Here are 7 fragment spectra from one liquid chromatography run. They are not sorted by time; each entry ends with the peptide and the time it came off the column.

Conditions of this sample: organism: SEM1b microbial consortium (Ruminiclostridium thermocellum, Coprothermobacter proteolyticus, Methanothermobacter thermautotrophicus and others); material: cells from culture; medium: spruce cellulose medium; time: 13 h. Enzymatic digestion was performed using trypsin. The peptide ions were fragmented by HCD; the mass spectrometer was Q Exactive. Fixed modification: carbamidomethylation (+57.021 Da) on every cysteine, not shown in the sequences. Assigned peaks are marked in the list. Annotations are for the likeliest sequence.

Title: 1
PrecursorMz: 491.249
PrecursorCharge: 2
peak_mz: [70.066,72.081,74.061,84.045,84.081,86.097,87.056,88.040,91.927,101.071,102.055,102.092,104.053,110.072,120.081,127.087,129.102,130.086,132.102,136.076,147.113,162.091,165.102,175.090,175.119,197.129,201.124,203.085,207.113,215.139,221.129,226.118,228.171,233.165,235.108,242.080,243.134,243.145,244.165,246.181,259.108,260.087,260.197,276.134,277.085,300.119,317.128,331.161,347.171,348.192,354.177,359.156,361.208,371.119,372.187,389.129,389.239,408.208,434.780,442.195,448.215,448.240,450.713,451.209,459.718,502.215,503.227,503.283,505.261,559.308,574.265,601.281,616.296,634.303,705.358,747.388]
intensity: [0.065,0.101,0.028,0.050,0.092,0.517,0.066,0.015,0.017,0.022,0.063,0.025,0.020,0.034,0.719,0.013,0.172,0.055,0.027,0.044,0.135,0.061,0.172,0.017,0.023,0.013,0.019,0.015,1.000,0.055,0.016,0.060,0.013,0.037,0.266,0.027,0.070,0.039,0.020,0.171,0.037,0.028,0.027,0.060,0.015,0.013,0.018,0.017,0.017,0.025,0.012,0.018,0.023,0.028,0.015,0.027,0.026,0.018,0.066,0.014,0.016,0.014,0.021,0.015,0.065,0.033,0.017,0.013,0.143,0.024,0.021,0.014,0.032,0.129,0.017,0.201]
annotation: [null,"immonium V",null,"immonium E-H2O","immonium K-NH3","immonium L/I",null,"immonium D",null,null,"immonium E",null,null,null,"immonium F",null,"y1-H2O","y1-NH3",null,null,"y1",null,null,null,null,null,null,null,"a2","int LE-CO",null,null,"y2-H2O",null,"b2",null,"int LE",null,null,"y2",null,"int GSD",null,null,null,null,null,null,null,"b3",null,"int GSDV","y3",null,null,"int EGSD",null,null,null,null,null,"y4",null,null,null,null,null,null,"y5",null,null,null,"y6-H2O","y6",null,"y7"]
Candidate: SFLEGSDVK (almost certain, 99%)
Elution time: 16.9 minutes

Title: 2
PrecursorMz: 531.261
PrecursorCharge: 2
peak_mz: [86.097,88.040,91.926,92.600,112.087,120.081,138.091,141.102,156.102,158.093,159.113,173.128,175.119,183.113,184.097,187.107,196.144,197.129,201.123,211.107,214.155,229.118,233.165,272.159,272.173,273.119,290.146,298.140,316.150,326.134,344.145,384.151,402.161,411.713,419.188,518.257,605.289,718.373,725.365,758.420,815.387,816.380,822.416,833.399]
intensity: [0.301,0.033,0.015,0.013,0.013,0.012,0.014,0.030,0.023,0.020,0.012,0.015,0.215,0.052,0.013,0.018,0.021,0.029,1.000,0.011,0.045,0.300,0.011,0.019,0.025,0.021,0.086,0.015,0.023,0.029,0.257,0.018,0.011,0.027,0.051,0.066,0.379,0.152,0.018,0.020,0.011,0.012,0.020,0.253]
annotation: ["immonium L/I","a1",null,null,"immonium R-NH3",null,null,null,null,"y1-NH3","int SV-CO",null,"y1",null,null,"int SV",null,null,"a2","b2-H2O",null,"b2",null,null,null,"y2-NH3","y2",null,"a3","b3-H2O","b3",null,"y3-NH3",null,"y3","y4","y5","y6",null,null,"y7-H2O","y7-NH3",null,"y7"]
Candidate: DLDISVEDR (almost certain, 99%)
Elution time: 22.1 minutes

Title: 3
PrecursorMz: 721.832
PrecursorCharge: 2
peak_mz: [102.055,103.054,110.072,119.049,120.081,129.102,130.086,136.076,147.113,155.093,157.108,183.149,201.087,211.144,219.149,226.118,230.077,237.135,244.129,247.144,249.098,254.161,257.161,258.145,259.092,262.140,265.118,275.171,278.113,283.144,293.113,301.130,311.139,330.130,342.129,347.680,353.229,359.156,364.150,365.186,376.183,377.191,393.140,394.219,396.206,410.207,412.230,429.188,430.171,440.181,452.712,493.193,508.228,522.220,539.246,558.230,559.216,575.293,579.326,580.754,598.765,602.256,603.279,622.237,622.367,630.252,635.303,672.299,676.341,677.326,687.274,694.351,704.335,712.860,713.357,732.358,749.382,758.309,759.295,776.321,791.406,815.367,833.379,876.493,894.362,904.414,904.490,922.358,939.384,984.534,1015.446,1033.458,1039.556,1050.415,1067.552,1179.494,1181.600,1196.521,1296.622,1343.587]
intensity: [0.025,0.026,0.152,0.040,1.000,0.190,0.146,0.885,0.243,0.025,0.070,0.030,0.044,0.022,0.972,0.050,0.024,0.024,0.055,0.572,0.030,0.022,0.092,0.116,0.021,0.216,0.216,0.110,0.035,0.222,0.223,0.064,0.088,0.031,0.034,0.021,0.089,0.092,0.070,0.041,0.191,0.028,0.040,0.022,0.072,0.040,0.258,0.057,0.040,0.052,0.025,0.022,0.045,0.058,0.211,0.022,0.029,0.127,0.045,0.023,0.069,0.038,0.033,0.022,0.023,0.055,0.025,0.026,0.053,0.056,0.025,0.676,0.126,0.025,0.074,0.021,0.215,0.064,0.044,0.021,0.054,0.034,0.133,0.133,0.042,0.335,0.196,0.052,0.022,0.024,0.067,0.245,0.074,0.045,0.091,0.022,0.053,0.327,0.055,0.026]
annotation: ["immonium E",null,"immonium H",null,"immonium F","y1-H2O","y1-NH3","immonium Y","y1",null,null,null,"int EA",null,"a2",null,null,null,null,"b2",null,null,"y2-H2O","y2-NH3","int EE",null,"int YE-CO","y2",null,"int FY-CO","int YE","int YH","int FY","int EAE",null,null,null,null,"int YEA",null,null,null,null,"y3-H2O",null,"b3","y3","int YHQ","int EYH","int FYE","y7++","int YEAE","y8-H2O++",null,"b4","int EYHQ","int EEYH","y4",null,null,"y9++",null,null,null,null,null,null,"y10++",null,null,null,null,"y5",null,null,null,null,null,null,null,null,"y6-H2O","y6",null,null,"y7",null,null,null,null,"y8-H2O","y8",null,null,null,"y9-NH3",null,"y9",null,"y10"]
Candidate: VFYEAEEYHQK (almost certain, 99%)
Elution time: 13.5 minutes

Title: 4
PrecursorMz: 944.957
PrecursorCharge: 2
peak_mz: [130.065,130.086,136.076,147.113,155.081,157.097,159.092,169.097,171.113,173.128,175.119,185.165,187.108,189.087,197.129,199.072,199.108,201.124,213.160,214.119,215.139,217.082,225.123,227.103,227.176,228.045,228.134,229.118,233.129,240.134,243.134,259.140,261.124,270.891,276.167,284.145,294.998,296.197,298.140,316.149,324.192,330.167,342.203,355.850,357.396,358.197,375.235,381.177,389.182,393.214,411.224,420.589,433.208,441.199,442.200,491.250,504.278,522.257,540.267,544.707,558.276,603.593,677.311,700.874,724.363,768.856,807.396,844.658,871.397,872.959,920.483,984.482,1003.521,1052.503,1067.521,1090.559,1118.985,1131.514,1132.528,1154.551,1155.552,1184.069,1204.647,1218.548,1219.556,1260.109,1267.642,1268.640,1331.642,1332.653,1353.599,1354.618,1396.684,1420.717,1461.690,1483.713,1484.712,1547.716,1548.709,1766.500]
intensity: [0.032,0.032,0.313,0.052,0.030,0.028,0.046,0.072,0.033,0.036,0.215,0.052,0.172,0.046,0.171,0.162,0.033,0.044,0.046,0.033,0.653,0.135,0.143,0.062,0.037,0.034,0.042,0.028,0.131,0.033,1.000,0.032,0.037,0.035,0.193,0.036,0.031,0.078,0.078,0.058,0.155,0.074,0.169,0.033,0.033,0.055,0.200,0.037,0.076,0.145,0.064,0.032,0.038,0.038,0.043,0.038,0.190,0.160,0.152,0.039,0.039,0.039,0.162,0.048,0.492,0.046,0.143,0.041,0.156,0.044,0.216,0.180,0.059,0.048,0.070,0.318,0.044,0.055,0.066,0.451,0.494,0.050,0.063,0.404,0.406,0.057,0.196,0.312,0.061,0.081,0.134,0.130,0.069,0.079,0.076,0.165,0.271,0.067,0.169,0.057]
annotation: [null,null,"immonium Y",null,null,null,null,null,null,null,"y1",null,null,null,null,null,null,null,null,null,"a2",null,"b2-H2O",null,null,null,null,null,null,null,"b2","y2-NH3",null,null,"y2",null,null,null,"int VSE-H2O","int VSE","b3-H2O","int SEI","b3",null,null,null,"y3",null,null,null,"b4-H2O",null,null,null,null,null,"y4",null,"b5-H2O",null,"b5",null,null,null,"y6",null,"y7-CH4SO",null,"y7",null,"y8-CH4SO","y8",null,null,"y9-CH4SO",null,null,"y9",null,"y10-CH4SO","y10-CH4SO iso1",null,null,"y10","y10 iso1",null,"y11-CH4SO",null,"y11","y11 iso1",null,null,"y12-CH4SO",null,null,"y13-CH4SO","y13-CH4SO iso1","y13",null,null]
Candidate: ELVSEISM(ox)LM(ox)GYEVTR (almost certain, 99%)
Elution time: 39.8 minutes

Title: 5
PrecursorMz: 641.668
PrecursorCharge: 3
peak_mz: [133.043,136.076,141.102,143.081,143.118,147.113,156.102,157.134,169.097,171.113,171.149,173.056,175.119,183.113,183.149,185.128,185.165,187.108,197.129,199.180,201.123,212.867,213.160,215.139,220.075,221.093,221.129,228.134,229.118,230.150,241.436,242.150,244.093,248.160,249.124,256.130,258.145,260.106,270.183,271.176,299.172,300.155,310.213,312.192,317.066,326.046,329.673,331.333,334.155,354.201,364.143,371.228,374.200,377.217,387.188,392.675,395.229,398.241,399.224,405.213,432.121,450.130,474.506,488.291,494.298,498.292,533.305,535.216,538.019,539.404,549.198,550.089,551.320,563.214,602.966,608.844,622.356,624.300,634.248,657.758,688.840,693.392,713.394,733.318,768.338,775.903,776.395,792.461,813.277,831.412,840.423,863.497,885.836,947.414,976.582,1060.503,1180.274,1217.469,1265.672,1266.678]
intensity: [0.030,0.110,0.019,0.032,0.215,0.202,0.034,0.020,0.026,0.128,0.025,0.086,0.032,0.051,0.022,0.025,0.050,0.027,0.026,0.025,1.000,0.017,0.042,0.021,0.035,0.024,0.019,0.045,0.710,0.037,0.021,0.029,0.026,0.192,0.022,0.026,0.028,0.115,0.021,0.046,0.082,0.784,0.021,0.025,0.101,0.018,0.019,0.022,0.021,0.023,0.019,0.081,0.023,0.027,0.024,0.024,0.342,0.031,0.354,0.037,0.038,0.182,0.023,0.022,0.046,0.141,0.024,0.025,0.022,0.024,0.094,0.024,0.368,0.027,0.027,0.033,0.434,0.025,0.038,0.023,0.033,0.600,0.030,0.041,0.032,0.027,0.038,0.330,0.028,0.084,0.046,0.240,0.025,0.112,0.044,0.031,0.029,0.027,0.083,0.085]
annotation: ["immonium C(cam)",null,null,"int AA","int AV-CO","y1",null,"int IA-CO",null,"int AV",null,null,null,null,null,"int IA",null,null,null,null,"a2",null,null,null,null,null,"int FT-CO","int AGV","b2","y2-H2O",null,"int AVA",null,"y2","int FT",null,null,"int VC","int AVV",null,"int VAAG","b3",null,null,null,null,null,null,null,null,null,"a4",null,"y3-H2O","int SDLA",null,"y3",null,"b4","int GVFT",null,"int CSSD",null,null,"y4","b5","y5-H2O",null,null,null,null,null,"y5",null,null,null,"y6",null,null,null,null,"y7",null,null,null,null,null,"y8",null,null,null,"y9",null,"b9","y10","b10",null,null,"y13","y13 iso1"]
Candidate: DIAVVCSSDLAVAAGVFTK (almost certain, 99%)
Elution time: 51.8 minutes

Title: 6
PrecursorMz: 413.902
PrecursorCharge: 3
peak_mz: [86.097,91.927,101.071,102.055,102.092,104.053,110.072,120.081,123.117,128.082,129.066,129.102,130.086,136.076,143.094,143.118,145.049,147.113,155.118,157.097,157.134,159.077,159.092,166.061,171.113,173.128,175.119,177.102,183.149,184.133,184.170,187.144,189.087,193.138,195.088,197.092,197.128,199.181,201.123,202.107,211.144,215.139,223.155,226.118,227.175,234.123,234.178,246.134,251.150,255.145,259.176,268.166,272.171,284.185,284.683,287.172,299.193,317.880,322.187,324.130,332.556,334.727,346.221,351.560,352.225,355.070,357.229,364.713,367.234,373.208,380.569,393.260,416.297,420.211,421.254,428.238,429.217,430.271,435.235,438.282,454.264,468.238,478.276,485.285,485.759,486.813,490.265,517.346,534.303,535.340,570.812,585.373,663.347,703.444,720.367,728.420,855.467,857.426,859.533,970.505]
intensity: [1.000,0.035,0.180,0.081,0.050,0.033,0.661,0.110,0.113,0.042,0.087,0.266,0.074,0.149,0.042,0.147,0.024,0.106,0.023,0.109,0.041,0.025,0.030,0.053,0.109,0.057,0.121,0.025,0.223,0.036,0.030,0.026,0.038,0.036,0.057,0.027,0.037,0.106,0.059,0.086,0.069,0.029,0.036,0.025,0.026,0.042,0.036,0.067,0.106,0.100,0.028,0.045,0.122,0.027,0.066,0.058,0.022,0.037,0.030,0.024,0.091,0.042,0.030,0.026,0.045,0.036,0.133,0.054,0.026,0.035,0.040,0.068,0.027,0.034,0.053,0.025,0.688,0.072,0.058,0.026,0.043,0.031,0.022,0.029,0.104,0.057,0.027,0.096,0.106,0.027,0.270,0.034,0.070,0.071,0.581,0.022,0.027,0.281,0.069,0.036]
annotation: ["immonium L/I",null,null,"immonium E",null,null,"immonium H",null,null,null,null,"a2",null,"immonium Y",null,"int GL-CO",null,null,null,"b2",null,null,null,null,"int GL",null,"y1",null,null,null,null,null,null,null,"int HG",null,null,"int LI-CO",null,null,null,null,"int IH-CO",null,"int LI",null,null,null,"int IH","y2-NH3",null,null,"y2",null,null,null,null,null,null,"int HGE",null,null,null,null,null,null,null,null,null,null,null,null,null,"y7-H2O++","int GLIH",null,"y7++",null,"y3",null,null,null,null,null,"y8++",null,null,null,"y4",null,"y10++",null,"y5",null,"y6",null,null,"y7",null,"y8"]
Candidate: VGLIHGEVYPR (almost certain, 99%)
Elution time: 16.8 minutes

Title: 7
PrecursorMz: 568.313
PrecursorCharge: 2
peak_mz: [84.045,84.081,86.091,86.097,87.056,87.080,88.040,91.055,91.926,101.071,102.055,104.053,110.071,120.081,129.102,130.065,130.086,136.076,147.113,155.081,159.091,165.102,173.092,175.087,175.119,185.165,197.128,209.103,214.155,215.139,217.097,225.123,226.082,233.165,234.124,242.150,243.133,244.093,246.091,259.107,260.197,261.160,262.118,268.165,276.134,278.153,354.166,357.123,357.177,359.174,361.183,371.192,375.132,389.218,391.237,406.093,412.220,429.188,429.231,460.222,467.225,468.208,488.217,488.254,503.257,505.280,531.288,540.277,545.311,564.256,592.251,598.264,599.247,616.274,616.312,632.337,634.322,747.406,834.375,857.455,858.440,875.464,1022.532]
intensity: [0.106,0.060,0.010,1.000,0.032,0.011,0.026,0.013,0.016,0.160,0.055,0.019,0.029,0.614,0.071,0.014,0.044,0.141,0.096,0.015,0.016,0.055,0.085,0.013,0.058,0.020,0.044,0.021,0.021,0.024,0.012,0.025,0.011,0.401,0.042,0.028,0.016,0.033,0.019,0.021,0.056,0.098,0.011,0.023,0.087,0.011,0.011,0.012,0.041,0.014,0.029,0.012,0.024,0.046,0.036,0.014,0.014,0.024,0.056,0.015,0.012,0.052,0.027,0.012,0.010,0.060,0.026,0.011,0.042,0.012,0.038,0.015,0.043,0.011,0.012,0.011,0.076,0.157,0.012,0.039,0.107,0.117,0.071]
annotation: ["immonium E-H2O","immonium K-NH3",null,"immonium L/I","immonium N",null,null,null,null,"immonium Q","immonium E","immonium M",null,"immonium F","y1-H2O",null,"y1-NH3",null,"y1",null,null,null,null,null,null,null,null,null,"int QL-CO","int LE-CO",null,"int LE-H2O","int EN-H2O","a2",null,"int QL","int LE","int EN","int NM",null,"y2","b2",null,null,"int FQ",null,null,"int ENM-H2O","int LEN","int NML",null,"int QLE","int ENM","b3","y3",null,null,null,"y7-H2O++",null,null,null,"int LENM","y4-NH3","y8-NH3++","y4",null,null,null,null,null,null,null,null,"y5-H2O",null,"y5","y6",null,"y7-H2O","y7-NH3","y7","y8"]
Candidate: IFQLENMLK (almost certain, 99%)
Elution time: 37.9 minutes